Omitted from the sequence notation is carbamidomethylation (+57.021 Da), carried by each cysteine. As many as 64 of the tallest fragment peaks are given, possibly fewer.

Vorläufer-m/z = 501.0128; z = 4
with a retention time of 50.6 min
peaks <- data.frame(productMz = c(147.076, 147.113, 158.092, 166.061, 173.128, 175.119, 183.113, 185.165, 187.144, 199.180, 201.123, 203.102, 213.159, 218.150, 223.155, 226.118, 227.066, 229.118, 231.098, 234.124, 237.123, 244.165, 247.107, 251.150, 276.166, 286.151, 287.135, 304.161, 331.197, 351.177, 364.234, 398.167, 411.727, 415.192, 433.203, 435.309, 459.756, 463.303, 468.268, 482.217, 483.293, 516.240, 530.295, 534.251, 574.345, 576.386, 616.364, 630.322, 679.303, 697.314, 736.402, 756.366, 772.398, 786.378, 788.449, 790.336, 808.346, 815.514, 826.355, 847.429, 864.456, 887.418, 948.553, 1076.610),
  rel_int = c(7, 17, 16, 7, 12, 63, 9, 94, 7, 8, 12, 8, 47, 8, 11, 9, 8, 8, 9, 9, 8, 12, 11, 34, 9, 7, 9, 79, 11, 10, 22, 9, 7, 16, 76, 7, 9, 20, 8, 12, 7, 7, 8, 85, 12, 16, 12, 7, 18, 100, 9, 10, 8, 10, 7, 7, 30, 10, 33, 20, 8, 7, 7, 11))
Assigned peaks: 175.119 -> y1+, 304.161 -> y2+, 433.203 -> y3+, 534.251 -> y4+, 697.314 -> y5+, 826.355 -> y6+, 213.159 -> b2+, 463.303 -> b4+, 576.386 -> b5+, 948.553 -> b8+, 1076.610 -> b9+, 158.092 -> y1-NH3+, 286.151 -> y2-H2O+, 287.135 -> y2-NH3+, 415.192 -> y3-H2O+, 516.240 -> y4-H2O+, 679.303 -> y5-H2O+, 808.346 -> y6-H2O+, 815.514 -> b7-H2O+, 530.295 -> b9-NH3++, 185.165 -> a2+, 435.309 -> a4+, 201.123 -> internal-VE-CO, 203.102 -> internal-TE-CO, 223.155 -> internal-LH-CO, 229.118 -> internal-VE, 231.098 -> internal-TE, 251.150 -> internal-LH, 364.234 -> internal-ILH
Interpretation: VILHLKEDQVEYTEER (0.99)
Monoisotopic mass: 2000.0215 Da
Error: +0.3 ppm
Share of listed intensity explained: 72%
Backbone bonds with an ion: 11 of 15
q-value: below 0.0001
Precursor neutral mass: 2000.022 Da

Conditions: This sample is of Dicentrarchus labrax origin. Recorded for this sample: material: liver; time: 85 days of feeding. Protease: trypsin. The peptides were measured on Q Exactive.